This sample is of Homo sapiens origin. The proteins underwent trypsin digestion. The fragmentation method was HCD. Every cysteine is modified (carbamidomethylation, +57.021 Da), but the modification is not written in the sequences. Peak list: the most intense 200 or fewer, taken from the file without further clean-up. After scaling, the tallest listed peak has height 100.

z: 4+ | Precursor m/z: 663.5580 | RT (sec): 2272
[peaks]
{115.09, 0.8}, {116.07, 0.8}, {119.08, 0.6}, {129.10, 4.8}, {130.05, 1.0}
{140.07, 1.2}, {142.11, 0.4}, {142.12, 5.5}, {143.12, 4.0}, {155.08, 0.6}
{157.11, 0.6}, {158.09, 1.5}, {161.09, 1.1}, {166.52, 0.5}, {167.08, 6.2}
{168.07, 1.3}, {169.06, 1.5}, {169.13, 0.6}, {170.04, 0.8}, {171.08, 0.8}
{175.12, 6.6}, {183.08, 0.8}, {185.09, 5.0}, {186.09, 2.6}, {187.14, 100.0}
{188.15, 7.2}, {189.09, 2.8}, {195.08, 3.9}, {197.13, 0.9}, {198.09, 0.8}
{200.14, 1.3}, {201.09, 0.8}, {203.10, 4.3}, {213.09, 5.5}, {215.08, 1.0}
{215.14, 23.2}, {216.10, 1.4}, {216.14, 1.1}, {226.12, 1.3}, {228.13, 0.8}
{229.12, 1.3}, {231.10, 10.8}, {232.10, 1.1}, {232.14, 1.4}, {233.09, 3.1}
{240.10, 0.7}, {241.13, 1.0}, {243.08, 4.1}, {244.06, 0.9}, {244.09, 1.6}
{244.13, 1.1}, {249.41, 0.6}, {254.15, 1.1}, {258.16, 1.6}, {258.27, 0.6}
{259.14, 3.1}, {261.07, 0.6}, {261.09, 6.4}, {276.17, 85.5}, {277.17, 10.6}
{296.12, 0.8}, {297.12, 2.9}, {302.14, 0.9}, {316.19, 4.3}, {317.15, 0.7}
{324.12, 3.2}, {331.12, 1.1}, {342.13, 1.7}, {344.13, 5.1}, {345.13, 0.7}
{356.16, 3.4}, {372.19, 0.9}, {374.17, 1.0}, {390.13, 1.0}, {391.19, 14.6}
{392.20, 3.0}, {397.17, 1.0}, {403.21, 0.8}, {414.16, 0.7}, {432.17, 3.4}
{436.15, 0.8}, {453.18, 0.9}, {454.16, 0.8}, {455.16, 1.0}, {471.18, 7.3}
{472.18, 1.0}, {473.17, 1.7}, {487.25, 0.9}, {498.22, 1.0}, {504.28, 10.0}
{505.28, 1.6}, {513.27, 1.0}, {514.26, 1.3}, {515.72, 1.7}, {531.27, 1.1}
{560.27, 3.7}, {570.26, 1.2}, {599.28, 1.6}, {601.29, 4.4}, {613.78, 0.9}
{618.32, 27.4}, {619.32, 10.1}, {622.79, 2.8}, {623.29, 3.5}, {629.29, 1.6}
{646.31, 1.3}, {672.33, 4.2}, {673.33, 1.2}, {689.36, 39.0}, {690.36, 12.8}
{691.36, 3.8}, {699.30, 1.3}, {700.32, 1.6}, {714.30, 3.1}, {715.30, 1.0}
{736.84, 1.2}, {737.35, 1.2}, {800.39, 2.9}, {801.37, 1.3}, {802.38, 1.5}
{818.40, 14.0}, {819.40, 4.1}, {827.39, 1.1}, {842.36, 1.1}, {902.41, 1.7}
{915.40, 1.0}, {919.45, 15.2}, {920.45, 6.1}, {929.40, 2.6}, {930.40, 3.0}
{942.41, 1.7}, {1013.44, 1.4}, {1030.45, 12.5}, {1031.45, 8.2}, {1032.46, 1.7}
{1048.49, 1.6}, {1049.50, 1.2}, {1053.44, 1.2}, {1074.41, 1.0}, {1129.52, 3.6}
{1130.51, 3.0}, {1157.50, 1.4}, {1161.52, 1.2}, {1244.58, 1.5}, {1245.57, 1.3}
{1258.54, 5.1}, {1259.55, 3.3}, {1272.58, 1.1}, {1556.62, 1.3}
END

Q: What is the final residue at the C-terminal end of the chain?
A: That is arginine (R).

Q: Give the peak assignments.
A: {"175.12": "y1", "276.17": "y2", "391.19": "y3", "504.28": "y4", "618.32": "y5", "689.36": "y6", "818.40": "y7", "919.45": "y8", "1048.49": "y9", "215.14": "b2", "316.19": "b3", "403.21": "b4", "531.27": "b5", "646.31": "b6", "1244.58": "b12", "622.79": "b12++", "672.33": "b13++", "736.84": "b14++", "157.11": "y1-H2O", "158.09": "y1-NH3", "258.16": "y2-H2O", "259.14": "y2-NH3", "374.17": "y3-NH3", "487.25": "y4-NH3", "244.13": "y4-NH3++", "601.29": "y5-NH3", "800.39": "y7-H2O", "801.37": "y7-NH3", "1161.52": "y10-H2O", "930.40": "y17-H2O++", "197.13": "b2-H2O", "513.27": "b5-H2O", "613.78": "b12-H2O++", "187.14": "a2", "161.09": "int. TS-CO", "167.08": "int. PS-H2O", "171.08": "int. TS-H2O", "183.08": "int. EA-H2O", "185.09": "int. PS", "186.09": "int. AN", "189.09": "int. TS", "198.09": "int. SQ-H2O", "200.14": "int. NL-CO", "201.09": "int. EA", "203.10": "int. ET-CO", "213.09": "int. ET-H2O", "216.10": "int. SQ", "228.13": "int. NL", "229.12": "int. VE", "231.10": "int. ET", "233.09": "int. EM-CO", "243.08": "int. EM-H2O", "244.09": "int. QD", "261.09": "int. EM", "302.14": "int. TEA", "317.15": "int. TSQ", "331.12": "int. SQD", "356.16": "int. PSGN", "372.19": "int. QDK", "390.13": "int. EME", "432.17": "int. TSQD", "471.18": "int. PSGND", "570.26": "int. PSGNDV", "188.15": "a2 iso1", "216.14": "b2 iso1", "232.10": "int. ET iso1", "277.17": "y2 iso1", "392.20": "y3 iso1", "472.18": "int. PSGND iso1", "505.28": "y4 iso1", "619.32": "y5 iso1", "623.29": "b12++ iso1", "690.36": "y6 iso1", "691.36": "y6 iso2", "819.40": "y7 iso1", "920.45": "y8 iso1", "1049.50": "y9 iso1"}

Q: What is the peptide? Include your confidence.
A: {"TITSQDKPSGNDVEMETEANLDTR": "99%"}

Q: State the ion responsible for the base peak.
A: Peak at m/z 187.14, assigned a2: the first 2 residues (TI), charge 1+, minus CO.